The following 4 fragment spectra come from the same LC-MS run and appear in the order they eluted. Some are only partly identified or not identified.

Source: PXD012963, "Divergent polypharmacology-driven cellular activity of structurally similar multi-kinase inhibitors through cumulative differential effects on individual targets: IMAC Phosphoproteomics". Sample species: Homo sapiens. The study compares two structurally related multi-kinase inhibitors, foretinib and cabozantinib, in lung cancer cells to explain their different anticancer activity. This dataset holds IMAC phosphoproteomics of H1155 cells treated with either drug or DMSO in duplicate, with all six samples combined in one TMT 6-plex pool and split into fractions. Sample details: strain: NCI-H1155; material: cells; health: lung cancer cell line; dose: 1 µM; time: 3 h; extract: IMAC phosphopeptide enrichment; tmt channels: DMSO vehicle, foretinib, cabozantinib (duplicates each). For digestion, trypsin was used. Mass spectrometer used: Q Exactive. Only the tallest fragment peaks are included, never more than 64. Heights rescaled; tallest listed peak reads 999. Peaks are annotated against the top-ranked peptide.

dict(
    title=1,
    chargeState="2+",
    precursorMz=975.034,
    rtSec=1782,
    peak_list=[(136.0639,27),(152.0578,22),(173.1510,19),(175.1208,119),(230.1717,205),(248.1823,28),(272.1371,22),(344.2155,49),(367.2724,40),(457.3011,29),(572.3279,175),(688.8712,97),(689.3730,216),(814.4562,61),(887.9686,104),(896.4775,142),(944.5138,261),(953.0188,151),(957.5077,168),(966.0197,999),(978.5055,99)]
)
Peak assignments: nothing assigned
Top hit: unidentified

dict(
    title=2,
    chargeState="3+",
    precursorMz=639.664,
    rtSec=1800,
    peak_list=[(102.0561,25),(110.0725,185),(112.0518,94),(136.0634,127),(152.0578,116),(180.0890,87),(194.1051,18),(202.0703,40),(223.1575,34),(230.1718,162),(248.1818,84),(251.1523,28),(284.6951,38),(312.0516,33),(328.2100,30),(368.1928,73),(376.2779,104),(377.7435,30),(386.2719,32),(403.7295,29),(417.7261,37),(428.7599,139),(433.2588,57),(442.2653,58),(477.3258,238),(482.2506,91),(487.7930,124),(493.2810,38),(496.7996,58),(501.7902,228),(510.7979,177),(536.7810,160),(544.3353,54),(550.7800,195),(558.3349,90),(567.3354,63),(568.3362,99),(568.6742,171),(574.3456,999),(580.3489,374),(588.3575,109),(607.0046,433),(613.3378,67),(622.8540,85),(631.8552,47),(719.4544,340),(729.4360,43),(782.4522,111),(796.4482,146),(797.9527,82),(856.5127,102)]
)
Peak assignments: 376.2779 y1; 477.3258 y2; 719.4544 y4; 856.5127 y5; 428.7599 y5^2; 493.2810 y6^2; 386.2719 b1; 588.3575 y3-H2O; 284.6951 b3-H3PO4^2; 368.1928 b4-H3PO4^2; 417.7261 b5-H3PO4^2; 482.2506 b6-H3PO4^2; 550.7800 b7-H3PO4^2; 607.0046 precursor-H3PO4^3; 102.0561 Imm-E; 110.0725 Imm-H; 230.1718 cleaved tag
Top hit: (+229.16)-RS(+79.97)LS(+79.97)VEHLETK(+229.16) (95%)
Order not shown by the fragments: S2-V5, L8-E9

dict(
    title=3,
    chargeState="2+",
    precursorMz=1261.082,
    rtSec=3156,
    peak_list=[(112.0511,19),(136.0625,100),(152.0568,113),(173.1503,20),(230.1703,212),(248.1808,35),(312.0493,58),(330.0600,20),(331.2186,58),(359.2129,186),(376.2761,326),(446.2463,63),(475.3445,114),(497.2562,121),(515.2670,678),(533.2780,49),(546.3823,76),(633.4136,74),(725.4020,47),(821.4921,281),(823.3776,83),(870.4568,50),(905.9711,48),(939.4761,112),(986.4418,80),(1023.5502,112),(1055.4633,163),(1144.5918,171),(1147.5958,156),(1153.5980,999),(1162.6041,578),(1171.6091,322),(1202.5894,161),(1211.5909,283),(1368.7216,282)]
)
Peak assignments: 376.2761 y1; 475.3445 y2; 546.3823 y3; 633.4136 y4; 821.4921 y6; 1023.5502 y8; 1368.7216 y11; 359.2129 b1; 446.2463 b2; 823.3776 b5; 986.4418 b6; 1153.5980 y9-NH3; 905.9711 y15-H3PO4^2; 515.2670 b3-H3PO4; 725.4020 b5-H3PO4; 1055.4633 b7-H3PO4; 331.2186 a1; 230.1703 cleaved tag
Top hit: (+229.16)-ESS(+79.97)PLYS(+79.97)PTFSDSTSAVK(+229.16) (98%)
Order not shown by the fragments: S3-L5, P8-F10, S11-D12, S13-T14

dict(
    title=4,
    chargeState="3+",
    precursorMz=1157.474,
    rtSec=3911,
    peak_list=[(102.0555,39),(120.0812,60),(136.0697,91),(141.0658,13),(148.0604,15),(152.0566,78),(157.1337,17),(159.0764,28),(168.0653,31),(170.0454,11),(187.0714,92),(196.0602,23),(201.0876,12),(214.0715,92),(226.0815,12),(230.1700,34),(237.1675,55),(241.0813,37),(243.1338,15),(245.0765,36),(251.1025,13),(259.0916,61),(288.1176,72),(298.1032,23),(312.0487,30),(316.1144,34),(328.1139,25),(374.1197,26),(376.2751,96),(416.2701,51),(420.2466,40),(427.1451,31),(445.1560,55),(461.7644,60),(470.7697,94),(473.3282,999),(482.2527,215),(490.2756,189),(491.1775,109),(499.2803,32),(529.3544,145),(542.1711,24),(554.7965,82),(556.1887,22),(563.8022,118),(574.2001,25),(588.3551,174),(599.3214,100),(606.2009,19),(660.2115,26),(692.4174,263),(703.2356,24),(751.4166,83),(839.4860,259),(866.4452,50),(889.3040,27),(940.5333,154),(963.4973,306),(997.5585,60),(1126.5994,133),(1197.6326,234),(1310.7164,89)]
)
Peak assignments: 376.2751 y1; 473.3282 y2; 237.1675 y2^2; 588.3551 y3; 751.4166 y4; 866.4452 y5; 445.1560 int. DDDV; 491.1775 int. DYDP; 102.0555 Imm-E; 230.1700 cleaved tag
Top hit: (+229.16)-HNQGDS(+79.97)DDDVEETHPMDGNDSDYDPK(+229.16) (35%) / (+229.16)-HNQGDSDDDVEETHPMDGNDS(+79.97)DYDPK(+229.16) (20%) / (+229.16)-HNQGDSDDDVEET(+79.97)HPMDGNDSDYDPK(+229.16) (5%)